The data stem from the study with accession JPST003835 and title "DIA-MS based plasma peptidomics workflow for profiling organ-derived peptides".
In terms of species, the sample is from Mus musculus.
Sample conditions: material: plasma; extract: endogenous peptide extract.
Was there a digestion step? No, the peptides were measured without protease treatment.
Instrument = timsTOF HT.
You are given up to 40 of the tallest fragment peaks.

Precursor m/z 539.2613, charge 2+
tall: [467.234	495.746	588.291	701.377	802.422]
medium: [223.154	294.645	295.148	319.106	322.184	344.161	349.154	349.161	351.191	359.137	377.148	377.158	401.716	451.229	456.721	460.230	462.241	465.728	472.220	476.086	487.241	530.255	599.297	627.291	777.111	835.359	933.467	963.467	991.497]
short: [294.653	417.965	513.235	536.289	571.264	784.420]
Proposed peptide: SGMTLHERF, high, 99%
Modified residues: none; Calculated monoisotopic mass: 1076.5073 Da; Mass error: +0.7 ppm; Matched intensity: 79%; Bond coverage: 8 of 8; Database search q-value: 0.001; Source protein: Thyroid hormone receptor-associated protein 3 (Thrap3, Q569Z6); Measured neutral mass: 1076.508 Da; Order taken from the database: none
Matched peaks: 294.645: y(4)++; 322.184: y(2); 349.154: a(4); 351.191: y(5)++; 359.137: b(4)-H2O; 377.148: b(4); 401.716: y(6)++; 451.229: y(3); 456.721: b(8)++; 467.234: y(7)++; 472.220: b(5)-H2O; 487.241: y(8)-NH3++; 495.746: y(8)++; 530.255: precursor-H2O++; 571.264: y(4)-NH3; 588.291: y(4); 599.297: a(6); 627.291: b(6); 701.377: y(5); 784.420: y(6)-H2O; 802.422: y(6); 933.467: y(7)